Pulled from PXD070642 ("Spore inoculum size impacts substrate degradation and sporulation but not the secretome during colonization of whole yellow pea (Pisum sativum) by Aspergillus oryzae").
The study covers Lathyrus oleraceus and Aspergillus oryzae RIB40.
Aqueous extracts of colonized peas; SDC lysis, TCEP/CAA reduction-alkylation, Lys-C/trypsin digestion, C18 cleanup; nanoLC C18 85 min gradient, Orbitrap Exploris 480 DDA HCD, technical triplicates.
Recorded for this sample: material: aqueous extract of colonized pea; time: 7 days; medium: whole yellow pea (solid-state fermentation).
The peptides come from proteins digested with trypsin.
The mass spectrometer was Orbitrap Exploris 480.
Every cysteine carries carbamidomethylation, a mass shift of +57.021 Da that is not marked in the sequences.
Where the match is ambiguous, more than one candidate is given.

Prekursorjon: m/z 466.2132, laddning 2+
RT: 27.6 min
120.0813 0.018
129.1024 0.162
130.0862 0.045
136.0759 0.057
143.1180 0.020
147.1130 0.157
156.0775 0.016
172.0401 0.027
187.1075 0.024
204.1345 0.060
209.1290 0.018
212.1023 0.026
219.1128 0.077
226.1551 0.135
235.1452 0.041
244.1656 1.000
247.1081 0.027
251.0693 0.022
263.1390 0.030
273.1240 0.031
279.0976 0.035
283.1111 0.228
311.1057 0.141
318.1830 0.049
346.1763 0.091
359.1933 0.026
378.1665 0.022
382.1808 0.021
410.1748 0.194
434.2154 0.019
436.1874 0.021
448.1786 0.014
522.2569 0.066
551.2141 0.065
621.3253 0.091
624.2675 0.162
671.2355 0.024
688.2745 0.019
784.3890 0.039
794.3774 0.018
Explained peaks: {"y1 +K": 147.1130, "y2 +P": 244.1656, "y3 +D": 359.1933, "y4 +Y": 522.2569, "y5 +V": 621.3253, "y6 +Y": 784.3890, "b2 +M(+15.99)Y": 311.1057, "b3 +V": 410.1748, "y1-18": 129.1024, "y1-17": 130.0862, "y2-18": 226.1551, "b2-64": 247.1081, "b3-64": 346.1763, "b5-64": 624.2675, "a2": 283.1111, "a3": 382.1808, "parent-64(2+)": 434.2154, "YV-28 internal": 235.1452, "YV internal": 263.1390, "YD internal": 279.0976, "VYD internal": 378.1665, "immonium Y": 136.0759}
Interpretation: M(+15.99)YVYDPK
Estimated probability: 0.99
Lower-ranked matches: none in contention
Explained intensity: 84%; Cleavages seen: 6 of 6; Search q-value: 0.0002; Protein: Mannosyl-oligosaccharide alpha-1,2-mannosidase 1B (mns1B, Q2ULB2); Position in protein: 276-282; Taxon: Aspergillus oryzae; Measured neutral mass: 930.412 Da